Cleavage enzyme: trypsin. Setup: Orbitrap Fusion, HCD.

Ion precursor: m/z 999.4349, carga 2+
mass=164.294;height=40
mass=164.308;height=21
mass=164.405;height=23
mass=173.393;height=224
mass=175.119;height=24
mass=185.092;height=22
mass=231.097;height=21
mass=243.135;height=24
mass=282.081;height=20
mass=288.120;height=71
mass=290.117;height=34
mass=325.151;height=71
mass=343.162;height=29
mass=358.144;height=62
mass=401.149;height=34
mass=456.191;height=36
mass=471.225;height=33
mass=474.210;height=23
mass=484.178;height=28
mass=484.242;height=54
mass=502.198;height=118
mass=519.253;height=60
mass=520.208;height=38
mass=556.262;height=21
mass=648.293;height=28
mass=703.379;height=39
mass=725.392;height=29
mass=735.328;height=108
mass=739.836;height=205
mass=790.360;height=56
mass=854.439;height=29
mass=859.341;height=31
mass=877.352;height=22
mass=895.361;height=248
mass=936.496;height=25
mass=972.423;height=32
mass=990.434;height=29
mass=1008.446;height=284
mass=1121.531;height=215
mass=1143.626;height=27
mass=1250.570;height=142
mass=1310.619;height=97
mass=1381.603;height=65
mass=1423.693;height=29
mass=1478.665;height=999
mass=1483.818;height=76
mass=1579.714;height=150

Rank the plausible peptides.
ETGMTPMEILC[+57.0215]SESQER, near certain, 99%

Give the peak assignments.
175.119 -> y1 | 231.097 -> b2 | 243.135 -> int EI | 288.120 -> b3 | 290.117 -> int TGM | 358.144 -> int PME | 401.149 -> b4-H2O | 471.225 -> int PMEI | 502.198 -> b5-H2O | 519.253 -> y4 | 520.208 -> b5 | 648.293 -> y5 | 735.328 -> y6 | 739.836 -> y12²⁺ | 790.360 -> y13²⁺ | 859.341 -> b8-H2O | 877.352 -> b8 | 895.361 -> y7 | 972.423 -> b9-H2O | 990.434 -> b9 | 1008.446 -> y8 | 1121.531 -> y9 | 1250.570 -> y10 | 1381.603 -> y11 | 1478.665 -> y12 | 1579.714 -> y13